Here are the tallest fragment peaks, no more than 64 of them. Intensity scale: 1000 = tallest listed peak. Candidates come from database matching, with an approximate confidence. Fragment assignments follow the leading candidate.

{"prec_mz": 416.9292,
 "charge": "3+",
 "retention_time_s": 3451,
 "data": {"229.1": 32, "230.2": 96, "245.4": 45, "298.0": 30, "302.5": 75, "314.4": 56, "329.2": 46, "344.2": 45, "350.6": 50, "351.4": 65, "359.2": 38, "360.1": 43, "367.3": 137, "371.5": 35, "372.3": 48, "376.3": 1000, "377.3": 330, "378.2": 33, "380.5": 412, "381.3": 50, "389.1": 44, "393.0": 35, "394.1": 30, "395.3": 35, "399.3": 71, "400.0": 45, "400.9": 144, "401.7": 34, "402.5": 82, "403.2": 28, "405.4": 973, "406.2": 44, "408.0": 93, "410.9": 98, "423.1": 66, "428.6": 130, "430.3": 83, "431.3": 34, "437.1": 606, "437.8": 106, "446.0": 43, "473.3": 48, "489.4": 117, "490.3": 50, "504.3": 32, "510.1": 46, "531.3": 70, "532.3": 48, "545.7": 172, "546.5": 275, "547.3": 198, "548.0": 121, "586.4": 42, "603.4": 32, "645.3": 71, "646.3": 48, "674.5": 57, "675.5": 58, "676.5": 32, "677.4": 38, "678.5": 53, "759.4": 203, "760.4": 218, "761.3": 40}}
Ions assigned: 376.3 y1 +K[TMT6plex], 547.3 y3 +GN, 603.4 b3 +[TMT6plex]-M[Oxidation]IL, 380.5 y5^2 or b5^2, 437.1 y6^2 or b6^2, 759.4 b5 or y5, 410.9 precursor-H2O^3
Proposed peptide: [TMT6plex]-M[Oxidation]ILVGNK[TMT6plex]
ID confidence: 0.85
Other contenders: [TMT6plex]-TVTNNLK[TMT6plex] isolated at M+1 (0.05)
Chemical formula: C50[13C]8H103N11[15N]2O14S; Theoretical neutral mass: 1247.7677 Da; Error: -1.6 ppm; Matched intensity: 34%; Backbone bonds with an ion: 3 of 6; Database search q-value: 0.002; Cleavage: one end was not made by the enzyme; Residues the ladder does not order: M1-L3, G5-N6

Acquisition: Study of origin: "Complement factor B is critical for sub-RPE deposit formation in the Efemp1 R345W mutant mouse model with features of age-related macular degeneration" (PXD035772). The sample was prepared from Mus musculus. Digestion of the proteins employed trypsin. Spectra were recorded on Orbitrap Fusion Lumos using CID fragmentation. Expect fragment mass errors of up to 0.5 m/z.